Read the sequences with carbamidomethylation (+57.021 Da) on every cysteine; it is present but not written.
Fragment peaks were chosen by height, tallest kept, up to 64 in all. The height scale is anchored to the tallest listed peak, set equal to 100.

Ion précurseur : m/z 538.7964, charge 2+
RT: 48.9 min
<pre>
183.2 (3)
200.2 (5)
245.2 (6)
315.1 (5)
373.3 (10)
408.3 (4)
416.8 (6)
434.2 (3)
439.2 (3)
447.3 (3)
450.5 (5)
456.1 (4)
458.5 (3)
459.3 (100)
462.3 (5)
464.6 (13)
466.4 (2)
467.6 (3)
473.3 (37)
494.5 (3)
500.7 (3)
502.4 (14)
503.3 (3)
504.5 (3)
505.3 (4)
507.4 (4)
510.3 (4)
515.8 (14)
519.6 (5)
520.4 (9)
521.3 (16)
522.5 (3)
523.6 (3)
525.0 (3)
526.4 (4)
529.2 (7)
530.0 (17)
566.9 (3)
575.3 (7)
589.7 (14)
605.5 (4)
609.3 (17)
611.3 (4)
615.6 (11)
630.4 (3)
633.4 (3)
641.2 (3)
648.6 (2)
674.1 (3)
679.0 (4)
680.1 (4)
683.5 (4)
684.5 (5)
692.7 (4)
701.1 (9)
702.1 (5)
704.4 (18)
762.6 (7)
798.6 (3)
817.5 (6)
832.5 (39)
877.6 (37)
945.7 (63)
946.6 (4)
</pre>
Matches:
1. AQDFLEKIL: confident, 99%
PTMs: none
Elemental formula: C50H81N11O15
Precursor error: -12.2 ppm
Matched intensity: 45%
Bonds covered: 7 of 8
Protein: Arginine transport ATP-binding protein ArtM (artM, P54537)
Location: 232-240
Species: Bacillus subtilis
Neutral mass: 1075.578 Da
Residues the ladder does not order: A1-Q2
Assigned peaks: 945.7 b8; 832.5 b7; 473.3 b8++; 877.6 y7; 704.4 b6; 530.0 precursor-H2O++; 502.4 y4; 615.6 y5; 373.3 y3; 575.3 b5; 245.2 y2; 462.3 b4; 200.2 b2; 315.1 b3; 946.6 b8 M+1; 183.2 b2-NH3

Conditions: Sample: Bacillus subtilis subsp. subtilis str. 168. The protease used was trypsin. For these spectra the fragmentation method was CID. Fragment m/z values are accurate only to about 0.5.